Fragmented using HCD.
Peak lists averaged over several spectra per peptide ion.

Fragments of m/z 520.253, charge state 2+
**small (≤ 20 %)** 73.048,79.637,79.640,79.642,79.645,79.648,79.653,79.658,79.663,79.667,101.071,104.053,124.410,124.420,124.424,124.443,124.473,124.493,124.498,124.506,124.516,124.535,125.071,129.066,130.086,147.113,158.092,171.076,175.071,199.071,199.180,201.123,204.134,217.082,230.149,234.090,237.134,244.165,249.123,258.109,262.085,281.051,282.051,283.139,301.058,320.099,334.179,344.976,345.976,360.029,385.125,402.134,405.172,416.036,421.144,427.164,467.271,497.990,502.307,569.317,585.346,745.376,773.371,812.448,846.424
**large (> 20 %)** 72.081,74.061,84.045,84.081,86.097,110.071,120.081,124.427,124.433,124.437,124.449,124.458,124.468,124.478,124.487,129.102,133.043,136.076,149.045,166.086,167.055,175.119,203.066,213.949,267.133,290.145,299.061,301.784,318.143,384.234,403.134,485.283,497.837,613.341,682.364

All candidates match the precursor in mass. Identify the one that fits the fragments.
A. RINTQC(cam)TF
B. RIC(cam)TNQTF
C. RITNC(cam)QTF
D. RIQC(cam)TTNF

Final answer: A, RINTQC(cam)TF.

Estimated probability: 99%
Interpreted peaks: 166.086 is y1 | 267.133 is y2 | 427.164 is y3 | 384.234 is b3 | 485.283 is b4 | 613.341 is b5 | 773.371 is b6 | 249.123 is y2-H2O | 467.271 is b4-H2O | 585.346 is a5 | 745.376 is a6 | 74.061 is imm(T) | 84.045 is imm(Q-NH3) | 86.097 is imm(L/I) | 101.071 is imm(Q) | 120.081 is imm(F) | 133.043 is imm(C(cam))